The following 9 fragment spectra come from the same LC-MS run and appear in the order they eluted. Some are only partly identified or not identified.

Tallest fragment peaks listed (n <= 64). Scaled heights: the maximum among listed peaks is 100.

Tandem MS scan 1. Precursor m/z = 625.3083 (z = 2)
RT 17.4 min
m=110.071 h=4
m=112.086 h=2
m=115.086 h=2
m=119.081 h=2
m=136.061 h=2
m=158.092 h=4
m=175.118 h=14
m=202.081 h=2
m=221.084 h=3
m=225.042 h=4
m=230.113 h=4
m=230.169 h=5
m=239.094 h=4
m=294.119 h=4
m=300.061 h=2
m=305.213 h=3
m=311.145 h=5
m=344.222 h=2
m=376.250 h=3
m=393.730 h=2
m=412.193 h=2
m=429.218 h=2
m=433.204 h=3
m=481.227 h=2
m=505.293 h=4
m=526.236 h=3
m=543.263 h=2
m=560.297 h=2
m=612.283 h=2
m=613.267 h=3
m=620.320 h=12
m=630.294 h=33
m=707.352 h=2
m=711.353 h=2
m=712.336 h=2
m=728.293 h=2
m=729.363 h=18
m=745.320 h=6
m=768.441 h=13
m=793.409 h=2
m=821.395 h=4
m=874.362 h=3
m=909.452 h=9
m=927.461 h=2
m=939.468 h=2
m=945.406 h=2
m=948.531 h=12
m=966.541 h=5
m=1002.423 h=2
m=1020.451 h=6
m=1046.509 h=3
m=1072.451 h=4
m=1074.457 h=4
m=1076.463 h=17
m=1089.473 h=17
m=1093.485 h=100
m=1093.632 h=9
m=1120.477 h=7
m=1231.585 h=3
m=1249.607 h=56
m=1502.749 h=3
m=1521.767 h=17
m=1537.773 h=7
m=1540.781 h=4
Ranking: {"[TMTpro]-AEDSNTH[Oxidation]R": 0.75, "another sequence or form": 0.25}
Peak labels: y1 175.118; y3 429.218; y4 543.263; y5 630.294; y6 745.320; y7 874.362; b1 376.250; b2 505.293; b3 620.320; b4 707.352; b5 821.395; y1-NH3 158.092; y2-NH3 311.145; y3-NH3 412.193; y4-NH3 526.236; y5-H2O 612.283; y5-NH3 613.267; y6-NH3 728.293; p 1249.607; imm. H 110.071; imm. R-NH3 112.086; cleaved tag 305.213

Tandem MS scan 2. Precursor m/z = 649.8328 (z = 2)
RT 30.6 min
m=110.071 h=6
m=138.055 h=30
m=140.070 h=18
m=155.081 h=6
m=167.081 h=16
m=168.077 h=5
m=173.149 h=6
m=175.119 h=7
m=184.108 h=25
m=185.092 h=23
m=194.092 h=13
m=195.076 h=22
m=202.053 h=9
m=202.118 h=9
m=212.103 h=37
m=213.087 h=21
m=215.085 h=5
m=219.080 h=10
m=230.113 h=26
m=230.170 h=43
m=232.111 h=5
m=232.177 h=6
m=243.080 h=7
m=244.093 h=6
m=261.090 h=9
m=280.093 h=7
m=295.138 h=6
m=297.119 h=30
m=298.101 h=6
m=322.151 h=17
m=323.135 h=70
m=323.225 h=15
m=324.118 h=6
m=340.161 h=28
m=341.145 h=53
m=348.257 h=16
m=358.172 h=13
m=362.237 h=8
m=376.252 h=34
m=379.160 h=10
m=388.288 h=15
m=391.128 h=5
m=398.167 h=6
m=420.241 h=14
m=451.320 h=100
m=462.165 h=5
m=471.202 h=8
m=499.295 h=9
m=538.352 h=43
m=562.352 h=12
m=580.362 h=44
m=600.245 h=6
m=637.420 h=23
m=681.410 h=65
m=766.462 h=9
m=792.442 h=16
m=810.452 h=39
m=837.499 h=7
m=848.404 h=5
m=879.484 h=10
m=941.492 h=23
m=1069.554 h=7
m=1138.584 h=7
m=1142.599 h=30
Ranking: {"QTQMETEK[TMTpro]": 0.99}
Chemical formula: C47[13C]7H92N12[15N]2O20S
Monoisotopic mass: 1297.6509 Da
Precursor mass error: +0.1 ppm
Organism: Mus musculus
Peak labels: y1 451.320; y2 580.362; y3 681.410; y4 810.452; y5 941.492; y6 1069.554; b2 230.113; b3 358.172; y2-H2O 562.352; y4-H2O 792.442; b2-H2O 212.103; b2-NH3 213.087; b3-H2O 340.161; b3-NH3 341.145; b4-H2O 471.202; b5-H2O 600.245; a2 202.118; ME-H2O internal 243.080; ME internal 261.090

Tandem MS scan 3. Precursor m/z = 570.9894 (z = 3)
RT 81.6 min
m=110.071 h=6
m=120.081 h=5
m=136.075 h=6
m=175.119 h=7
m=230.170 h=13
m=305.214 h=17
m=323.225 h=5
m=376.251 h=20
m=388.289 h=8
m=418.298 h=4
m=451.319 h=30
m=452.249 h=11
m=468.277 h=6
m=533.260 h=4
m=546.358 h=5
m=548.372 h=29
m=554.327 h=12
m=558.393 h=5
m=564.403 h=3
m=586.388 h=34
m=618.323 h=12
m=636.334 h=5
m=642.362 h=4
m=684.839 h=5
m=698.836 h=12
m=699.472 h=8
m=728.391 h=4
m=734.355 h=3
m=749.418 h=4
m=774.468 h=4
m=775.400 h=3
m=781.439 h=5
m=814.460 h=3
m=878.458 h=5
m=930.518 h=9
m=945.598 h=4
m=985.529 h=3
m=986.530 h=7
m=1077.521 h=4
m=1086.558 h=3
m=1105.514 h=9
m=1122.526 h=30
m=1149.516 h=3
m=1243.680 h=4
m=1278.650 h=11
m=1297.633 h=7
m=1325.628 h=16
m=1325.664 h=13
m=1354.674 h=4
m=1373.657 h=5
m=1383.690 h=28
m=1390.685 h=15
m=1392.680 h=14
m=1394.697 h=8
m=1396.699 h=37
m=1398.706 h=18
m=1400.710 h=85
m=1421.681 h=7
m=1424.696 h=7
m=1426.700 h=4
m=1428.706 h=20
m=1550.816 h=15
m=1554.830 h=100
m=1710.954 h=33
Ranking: no reliable match

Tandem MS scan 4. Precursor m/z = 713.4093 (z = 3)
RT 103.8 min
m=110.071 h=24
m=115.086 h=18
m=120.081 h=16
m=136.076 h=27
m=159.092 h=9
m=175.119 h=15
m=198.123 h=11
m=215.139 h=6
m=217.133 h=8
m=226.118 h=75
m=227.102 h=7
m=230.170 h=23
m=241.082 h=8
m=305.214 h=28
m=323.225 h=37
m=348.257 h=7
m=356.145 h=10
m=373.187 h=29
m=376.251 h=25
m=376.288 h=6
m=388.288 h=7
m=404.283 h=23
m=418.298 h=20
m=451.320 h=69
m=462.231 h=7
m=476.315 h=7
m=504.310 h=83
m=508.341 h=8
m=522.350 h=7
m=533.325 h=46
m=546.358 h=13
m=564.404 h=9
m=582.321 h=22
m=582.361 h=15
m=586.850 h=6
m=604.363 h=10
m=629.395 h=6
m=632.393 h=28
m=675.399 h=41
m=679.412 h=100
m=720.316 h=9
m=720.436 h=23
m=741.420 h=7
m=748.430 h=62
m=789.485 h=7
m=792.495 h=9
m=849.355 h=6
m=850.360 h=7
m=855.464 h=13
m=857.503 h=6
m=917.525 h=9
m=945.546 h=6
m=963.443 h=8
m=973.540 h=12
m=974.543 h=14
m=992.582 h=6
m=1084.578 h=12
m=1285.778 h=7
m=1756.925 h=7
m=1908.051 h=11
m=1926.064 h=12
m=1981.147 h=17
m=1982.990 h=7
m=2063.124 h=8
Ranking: {"[TMTpro]-AQPFPQPQFIPMK[TMTpro] at M+1": 0.99}
Chemical formula: C89[13C]14H159N19[15N]4O23S
Monoisotopic mass: 2136.2051 Da
Organism: Mus musculus
Peak labels: y1 451.320; y2 582.361; y3 679.412; y4 792.495; b1 376.251; b2 504.310; b4 748.430; b6 973.540; a1 348.257; a2 476.315; a4 720.436; a6 945.546; QPF internal 373.187; imm. F 120.081; cleaved tag 305.214; b6 iso1 974.543

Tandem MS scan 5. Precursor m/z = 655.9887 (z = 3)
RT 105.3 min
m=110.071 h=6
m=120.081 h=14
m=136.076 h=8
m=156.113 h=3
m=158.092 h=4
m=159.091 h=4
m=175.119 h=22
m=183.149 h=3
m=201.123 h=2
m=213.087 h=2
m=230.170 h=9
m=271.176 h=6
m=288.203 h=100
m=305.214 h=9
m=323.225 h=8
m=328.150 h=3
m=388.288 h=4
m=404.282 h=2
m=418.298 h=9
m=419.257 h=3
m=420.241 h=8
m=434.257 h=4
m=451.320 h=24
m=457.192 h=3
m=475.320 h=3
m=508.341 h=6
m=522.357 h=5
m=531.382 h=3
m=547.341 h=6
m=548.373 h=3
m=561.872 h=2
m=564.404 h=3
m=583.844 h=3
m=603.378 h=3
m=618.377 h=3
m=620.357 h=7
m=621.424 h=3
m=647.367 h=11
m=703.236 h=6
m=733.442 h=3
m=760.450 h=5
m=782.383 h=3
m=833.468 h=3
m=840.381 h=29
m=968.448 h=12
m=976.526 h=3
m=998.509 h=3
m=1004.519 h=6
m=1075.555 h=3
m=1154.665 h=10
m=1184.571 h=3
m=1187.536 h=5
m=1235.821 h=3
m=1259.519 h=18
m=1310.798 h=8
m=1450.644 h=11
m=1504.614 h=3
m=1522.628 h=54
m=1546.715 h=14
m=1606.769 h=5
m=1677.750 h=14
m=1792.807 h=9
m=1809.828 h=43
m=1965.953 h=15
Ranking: {"[TMTpro]-DSLLQDGEFTMDLR plus a sodium ion in place of a proton (+21.982 Da), site not determined": 0.90}
Organism: Mus musculus
Peak labels: y1 175.119; y2 288.203; y6 782.383; y8 968.448; y13 1546.715; b1 420.241; b3 620.357; b4 733.442; b6 998.509; b8 1184.571; y1-NH3 158.092; y2-NH3 271.176; p 1965.953; imm. F 120.081; cleaved tag 305.214

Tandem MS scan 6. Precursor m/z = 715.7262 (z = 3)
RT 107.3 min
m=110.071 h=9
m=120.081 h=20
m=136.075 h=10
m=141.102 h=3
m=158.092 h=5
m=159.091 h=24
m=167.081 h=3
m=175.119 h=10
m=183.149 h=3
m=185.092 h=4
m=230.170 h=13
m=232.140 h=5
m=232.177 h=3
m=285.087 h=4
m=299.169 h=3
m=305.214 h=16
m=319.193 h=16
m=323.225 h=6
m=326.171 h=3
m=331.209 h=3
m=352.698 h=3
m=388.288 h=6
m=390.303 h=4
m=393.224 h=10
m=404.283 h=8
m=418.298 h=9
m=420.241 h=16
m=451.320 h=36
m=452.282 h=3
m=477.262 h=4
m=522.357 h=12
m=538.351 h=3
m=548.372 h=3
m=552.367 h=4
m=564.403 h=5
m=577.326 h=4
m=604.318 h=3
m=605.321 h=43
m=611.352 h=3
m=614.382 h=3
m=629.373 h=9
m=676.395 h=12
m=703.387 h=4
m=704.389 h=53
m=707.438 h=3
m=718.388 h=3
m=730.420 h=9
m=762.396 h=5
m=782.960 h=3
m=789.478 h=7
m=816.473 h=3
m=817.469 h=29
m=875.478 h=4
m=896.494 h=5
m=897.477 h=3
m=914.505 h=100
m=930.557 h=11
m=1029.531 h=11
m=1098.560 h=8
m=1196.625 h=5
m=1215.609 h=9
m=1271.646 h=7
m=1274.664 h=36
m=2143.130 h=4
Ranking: {"[TMTpro]-N[Deamidated]GQVLLWDPSTGLQVGR": 0.99}
Chemical formula: C89[13C]7H154N24[15N]2O29
Monoisotopic mass: 2144.1551 Da
Precursor mass error: +0.8 ppm
Organism: Mus musculus
Peak labels: y1 175.119; y2 232.140; y3 331.209; y6 629.373; y7 730.420; y9 914.505; y10 1029.531; y11 1215.609; b1 420.241; b2 477.262; b3 605.321; b4 704.389; b5 817.469; b6 930.557; y1-NH3 158.092; y9-H2O 896.494; y9-NH3 897.477; a3 577.326; a4 676.395; a5 789.478; PS-H2O internal 167.081; PS internal 185.092; GLQ internal 299.169; imm. W 159.091; cleaved tag 305.214

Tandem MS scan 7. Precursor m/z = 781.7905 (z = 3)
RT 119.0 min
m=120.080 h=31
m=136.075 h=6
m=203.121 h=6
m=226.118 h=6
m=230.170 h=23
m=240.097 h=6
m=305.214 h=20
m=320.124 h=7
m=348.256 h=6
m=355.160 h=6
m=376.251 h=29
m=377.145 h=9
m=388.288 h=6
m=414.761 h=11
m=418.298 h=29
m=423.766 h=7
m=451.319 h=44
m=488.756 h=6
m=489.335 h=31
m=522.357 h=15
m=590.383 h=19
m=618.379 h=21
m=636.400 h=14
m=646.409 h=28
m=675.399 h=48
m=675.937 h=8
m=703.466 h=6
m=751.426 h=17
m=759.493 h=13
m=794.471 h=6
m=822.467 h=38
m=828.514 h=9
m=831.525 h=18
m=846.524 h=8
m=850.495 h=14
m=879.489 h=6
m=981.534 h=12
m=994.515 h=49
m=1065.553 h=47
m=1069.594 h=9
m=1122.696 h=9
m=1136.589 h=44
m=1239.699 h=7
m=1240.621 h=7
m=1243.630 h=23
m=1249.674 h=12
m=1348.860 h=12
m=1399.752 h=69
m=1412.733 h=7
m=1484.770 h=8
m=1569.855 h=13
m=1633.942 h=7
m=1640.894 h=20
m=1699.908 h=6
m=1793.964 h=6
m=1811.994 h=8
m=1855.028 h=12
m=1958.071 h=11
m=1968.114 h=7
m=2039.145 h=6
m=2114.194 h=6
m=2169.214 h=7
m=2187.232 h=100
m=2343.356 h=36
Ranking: {"[TMTpro]-AITIAGIPQSIIEC[Carbamidomethyl]VK[TMTpro] and a sodium ion in place of a proton (+21.982 Da), position not fixed by the fragments": 0.90}
Organism: Mus musculus
Peak labels: y1 451.319; y9 1399.752; y11 1569.855; y12 1640.894; y14 1855.028; y15 1968.114; b1 376.251; b2 489.335; b3 590.383; b4 703.466; b6 831.525; b13 1633.942; b14 1793.964; y6-H2O 1069.594; a1 348.256; p 2343.356; cleaved tag 305.214

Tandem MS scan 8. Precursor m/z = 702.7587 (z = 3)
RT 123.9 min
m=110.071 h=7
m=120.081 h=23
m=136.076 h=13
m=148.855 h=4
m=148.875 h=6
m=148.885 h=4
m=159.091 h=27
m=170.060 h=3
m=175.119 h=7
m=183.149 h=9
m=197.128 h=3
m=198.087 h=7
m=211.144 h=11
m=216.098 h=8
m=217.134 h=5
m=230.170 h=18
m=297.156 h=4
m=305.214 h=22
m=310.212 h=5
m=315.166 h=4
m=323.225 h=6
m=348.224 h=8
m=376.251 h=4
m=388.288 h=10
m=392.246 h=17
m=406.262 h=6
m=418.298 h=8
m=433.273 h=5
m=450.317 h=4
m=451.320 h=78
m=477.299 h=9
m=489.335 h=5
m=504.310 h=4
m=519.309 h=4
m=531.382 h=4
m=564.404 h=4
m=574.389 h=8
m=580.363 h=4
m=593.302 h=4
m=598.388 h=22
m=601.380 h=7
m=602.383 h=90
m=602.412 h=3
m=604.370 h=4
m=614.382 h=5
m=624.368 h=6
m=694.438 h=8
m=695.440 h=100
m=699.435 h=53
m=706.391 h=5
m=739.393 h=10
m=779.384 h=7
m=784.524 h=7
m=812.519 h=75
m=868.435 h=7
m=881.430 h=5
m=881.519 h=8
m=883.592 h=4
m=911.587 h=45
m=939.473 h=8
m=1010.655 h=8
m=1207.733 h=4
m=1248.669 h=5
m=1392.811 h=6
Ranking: {"[TMTpro]-SPLPLVVNTWPFK[TMTpro]": 0.99}
Chemical formula: C90[13C]14H162N18[15N]4O23
Monoisotopic mass: 2105.2534 Da
Precursor mass error: +0.4 ppm
Organism: Mus musculus
Peak labels: y1 451.320; y2 598.388; y3 695.440; y3^2 348.224; y4 881.519; b1 392.246; b3 602.383; b4 699.435; b5 812.519; b6 911.587; b7 1010.655; b9-H2O 1207.733; a3 574.389; a5 784.524; a6 883.592; PL-CO internal 183.149; NT-H2O internal 198.087; PL internal 211.144; NT internal 216.098; VNT-H2O internal 297.156; PLV internal 310.212; VNT internal 315.166; PLVVNT internal 624.368; imm. F 120.081; imm. W 159.091; cleaved tag 305.214

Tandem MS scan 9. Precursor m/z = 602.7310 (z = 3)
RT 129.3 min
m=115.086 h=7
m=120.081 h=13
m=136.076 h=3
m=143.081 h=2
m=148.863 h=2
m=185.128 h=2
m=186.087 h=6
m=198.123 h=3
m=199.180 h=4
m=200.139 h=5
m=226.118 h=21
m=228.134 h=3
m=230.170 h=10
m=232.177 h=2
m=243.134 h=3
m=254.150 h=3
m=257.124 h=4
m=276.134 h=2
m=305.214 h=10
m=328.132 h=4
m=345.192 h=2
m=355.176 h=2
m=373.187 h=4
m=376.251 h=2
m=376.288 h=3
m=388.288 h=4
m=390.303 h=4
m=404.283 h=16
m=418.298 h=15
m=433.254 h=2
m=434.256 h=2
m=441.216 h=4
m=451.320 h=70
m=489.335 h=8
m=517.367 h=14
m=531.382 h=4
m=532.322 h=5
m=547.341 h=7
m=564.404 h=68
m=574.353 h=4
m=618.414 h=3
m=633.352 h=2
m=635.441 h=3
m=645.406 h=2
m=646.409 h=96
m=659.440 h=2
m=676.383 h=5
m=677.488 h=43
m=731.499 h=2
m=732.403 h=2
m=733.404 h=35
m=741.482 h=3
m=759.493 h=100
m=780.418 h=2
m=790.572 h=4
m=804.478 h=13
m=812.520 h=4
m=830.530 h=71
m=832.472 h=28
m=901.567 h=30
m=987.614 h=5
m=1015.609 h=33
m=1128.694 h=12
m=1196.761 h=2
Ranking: {"[TMTpro]-VLELAANILIK[TMTpro] at M+1": 0.99}
Chemical formula: C72[13C]14H151N15[15N]4O21
Monoisotopic mass: 1804.1683 Da
Organism: Mus musculus
Peak labels: y1 451.320; y2 564.404; y3 677.488; y4 790.572; b1 404.283; b2 517.367; b3 646.409; b4 759.493; b5 830.530; b6 901.567; b7 1015.609; b8 1128.694; b4-H2O 741.482; b5-H2O 812.520; a1 376.288; a3 618.414; a4 731.499; a7 987.614; AA-CO internal 115.086; AA internal 143.081; LA internal 185.128; AN internal 186.087; NI-CO internal 200.139; NI internal 228.134; LE internal 243.134; AAN internal 257.124; cleaved tag 305.214

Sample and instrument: Origin (species): Mus musculus. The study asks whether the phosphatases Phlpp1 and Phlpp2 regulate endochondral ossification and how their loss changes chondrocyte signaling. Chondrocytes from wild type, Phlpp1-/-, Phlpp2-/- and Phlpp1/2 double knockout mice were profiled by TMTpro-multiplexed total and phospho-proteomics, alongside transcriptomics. Conditions of this sample: material: chondrocytes; extract: total protein (unenriched); fraction: 06. Digestion of the proteins employed trypsin. Instrument | Orbitrap Fusion Lumos.